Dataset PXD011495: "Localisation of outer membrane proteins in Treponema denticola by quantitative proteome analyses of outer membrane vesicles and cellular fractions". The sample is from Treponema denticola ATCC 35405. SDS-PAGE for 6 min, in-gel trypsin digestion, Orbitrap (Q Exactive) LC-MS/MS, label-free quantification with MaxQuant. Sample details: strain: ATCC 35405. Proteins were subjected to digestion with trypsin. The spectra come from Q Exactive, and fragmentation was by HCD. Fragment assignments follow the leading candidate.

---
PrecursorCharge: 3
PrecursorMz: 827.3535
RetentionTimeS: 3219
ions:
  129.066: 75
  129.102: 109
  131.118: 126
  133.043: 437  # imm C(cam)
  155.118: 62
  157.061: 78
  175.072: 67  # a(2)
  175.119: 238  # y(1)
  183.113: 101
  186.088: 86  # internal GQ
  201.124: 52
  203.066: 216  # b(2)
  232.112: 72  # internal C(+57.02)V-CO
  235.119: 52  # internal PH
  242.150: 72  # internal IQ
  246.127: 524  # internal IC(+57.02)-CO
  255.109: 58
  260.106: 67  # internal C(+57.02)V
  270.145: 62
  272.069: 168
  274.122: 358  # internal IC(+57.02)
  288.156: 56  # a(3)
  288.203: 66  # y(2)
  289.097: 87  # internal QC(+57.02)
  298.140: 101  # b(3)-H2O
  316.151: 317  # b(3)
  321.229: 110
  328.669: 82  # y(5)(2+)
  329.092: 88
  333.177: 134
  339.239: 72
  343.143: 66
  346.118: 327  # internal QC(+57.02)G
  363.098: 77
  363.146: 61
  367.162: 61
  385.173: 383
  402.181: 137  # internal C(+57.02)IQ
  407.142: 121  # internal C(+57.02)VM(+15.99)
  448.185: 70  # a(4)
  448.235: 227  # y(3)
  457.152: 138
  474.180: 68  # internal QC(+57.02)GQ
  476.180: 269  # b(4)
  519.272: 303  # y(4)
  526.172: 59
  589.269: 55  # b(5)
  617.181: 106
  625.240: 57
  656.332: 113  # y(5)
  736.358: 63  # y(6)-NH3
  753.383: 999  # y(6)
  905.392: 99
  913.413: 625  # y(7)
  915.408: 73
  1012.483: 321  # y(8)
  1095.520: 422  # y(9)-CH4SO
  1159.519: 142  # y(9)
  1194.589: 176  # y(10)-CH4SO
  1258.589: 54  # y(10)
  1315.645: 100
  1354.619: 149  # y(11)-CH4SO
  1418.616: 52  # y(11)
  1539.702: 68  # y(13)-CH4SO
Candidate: SDIC(+57.02)IQC(+57.02)GQC(+57.02)VM(+15.99)VC(+57.02)PHAC(+57.02)IR
How sure: 99%
Monoisotopic mass: 2479.0357 Da
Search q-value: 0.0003
Protein match: Pyruvate ferredoxin/flavodoxin oxidoreductase family protein (TDE_0665, Q73PY0)
Taxon: Treponema denticola
Observed mass: 2479.039 Da
Order not shown by the fragments: S1-D2, Q6-Q9